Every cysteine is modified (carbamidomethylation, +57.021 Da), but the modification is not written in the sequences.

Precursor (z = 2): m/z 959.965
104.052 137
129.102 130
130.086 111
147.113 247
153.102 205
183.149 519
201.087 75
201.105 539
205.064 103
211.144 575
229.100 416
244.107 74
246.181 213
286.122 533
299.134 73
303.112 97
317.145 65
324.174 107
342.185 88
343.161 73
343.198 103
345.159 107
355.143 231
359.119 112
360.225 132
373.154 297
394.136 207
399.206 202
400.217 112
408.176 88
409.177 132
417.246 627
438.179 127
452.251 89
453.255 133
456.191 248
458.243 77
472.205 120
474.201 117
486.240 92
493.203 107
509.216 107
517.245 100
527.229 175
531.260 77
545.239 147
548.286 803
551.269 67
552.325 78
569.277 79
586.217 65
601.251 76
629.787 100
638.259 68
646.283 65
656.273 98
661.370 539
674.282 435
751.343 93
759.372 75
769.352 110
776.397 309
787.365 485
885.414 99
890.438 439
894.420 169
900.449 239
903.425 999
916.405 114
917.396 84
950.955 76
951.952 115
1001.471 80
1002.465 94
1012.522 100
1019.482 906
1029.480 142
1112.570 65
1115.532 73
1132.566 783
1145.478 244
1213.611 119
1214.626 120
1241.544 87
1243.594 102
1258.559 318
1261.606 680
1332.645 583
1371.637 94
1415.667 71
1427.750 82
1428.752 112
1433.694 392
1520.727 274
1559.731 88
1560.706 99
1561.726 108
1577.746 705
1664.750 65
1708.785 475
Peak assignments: [(147.113, "y1"), (246.181, "y2"), (360.225, "y3"), (417.246, "y4"), (548.286, "y5"), (661.370, "y6"), (776.397, "y7"), (890.438, "y8"), (1019.482, "y9"), (1132.566, "y10"), (1261.606, "y11"), (1332.645, "y12"), (1433.694, "y13"), (1520.727, "y14"), (1577.746, "y15"), (1708.785, "y16"), (903.425, "y17 2+"), (211.144, "b2"), (342.185, "b3"), (399.206, "b4"), (486.240, "b5"), (787.365, "b8"), (900.449, "b9"), (1258.559, "b12"), (1371.637, "b13"), (129.102, "y1-H2O"), (130.086, "y1-NH3"), (343.198, "y3-NH3"), (400.217, "y4-NH3"), (531.260, "y5-NH3"), (759.372, "y7-NH3"), (1001.471, "y9-H2O"), (1115.532, "y10-NH3"), (1243.594, "y11-H2O"), (894.420, "y17-H2O 2+"), (324.174, "b3-H2O"), (569.277, "b6-H2O"), (769.352, "b8-H2O"), (1241.544, "b12-NH3"), (183.149, "a2"), (458.243, "a5"), (950.955, "p-H2O 2+"), (201.087, "internal AE"), (201.105, "internal PM-CO"), (229.100, "internal PM"), (286.122, "internal PMG"), (303.112, "internal MGN"), (317.145, "internal GSTA"), (343.161, "internal NDI"), (359.119, "internal END"), (373.154, "internal PMGS"), (472.205, "internal IEND"), (474.201, "internal NDIM"), (545.239, "internal PMGSTA"), (104.052, "Imm-M")]
Rank 1: IPMGSTAEIENDIMGNVK [firm, 99%]
Molecular formula: C80H135N21O29S2
Calculated mass: 1917.9176 Da
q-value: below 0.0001
Neutral mass: 1917.915 Da
Stretches of unproven order: none

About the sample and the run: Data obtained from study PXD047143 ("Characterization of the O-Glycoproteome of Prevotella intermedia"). Source organism: Prevotella intermedia ATCC 25611 = DSM 20706. Proteolytic enzyme: trypsin. Source instrument: Orbitrap Fusion Lumos.